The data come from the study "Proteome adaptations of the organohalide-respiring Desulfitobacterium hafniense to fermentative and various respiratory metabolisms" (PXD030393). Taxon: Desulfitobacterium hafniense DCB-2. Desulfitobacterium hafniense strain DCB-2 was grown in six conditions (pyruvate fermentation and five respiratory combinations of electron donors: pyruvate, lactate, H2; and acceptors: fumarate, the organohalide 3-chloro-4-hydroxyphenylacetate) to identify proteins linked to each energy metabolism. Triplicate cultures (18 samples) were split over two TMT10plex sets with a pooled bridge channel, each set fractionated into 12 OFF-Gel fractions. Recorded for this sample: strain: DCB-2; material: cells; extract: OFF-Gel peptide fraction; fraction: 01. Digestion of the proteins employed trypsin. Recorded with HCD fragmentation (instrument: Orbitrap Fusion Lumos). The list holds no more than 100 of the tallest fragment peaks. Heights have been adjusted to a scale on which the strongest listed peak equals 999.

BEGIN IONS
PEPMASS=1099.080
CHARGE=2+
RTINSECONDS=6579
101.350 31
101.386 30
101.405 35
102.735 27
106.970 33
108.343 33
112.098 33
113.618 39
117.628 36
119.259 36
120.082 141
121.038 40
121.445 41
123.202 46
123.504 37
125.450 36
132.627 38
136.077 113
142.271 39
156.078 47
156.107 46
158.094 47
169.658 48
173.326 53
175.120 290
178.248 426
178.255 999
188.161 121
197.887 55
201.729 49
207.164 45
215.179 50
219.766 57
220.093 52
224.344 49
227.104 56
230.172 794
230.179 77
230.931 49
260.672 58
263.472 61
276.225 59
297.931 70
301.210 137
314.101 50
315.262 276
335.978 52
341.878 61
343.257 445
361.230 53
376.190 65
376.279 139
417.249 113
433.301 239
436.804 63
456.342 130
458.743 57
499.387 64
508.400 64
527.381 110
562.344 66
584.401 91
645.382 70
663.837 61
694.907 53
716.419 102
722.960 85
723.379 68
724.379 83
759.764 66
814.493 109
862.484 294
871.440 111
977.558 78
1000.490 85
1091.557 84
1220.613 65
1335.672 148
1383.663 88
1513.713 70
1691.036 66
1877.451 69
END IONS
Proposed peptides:
1. (+229.16)-LIAGTEYENDVQAFIER	0.99
Modified residues: a TMT 6/10/11-plex tag on the N-terminus
Molecular formula: C95[13C]4H154N23[15N]O32
Bonds covered: 10 of 16
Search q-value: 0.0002
Species: Desulfitobacterium hafniense
Precursor neutral mass: 2196.145 Da
Order not shown by the fragments: T5-E6, N9-D10, V11-F14, I15-E16
Matched peaks:
120.082  imm. F
136.077  imm. Y
158.094  y1-NH3
175.120  y1
230.172  tag ion
315.262  a1
343.257  b1
417.249  y3
456.342  b2
499.387  a3
527.381  b3
584.401  b4
814.493  b6
862.484  y7
977.558  b7
1091.557  y9
1335.672  b10
1383.663  y11